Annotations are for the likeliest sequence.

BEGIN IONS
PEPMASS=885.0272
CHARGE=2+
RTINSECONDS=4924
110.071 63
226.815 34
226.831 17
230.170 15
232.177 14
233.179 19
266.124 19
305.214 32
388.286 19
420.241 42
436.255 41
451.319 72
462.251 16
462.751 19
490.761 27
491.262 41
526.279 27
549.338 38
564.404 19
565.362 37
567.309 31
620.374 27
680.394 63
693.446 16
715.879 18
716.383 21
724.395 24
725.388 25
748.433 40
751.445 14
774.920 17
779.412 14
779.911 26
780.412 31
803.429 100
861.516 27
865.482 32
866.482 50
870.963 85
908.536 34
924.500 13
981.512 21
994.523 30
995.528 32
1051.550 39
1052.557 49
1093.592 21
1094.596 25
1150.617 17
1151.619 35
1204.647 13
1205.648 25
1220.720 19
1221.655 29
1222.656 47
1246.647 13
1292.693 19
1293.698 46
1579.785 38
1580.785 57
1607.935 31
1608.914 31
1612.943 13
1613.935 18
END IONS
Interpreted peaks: [(451.32, "y1"), (436.26, "b1"), (748.43, "b4"), (549.34, "b2"), (908.54, "y5"), (305.21, "whole tag"), (620.37, "b3"), (861.52, "b5"), (1205.65, "b8"), (1220.72, "y8"), (564.40, "y2"), (693.45, "y3")]
Top hit: [TMTpro]-MIAQISQELK[TMTpro]
Estimated probability: 99%
Also possible: none
Mods: a TMTpro tag on the N-terminus and a TMTpro tag on K10
Chemical formula: C66[13C]14H139N15[15N]4O22S
Calculated mass: 1768.0414 Da
Share of listed intensity explained: 20%
Protein's organism: Bdellovibrio bacteriovorus
Residues the ladder does not order: S6-Q7
Likely co-fragmented peptide: [TMTpro]-DFLWGGAVAAHQVEGGWNK[TMTpro]/3 at m/z 884.14, with y2 565.36, b2 567.31, b3 680.39, y3 751.45, y5 865.48, y6 994.52, b7 1051.55, y7 1093.59, b8 1150.62, b9 1221.66, b10 1292.69

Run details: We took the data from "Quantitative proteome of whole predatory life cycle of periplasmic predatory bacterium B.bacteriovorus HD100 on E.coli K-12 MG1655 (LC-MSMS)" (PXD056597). Source species: Bdellovibrio bacteriovorus HD100. Conditions of this sample: strain: HD100 and K-12 MG1655; material: cell pellet; genotype: wild type; medium: Ca/HEPES buffer. Protease for the digest: trypsin. Which instrument? Orbitrap Fusion Lumos.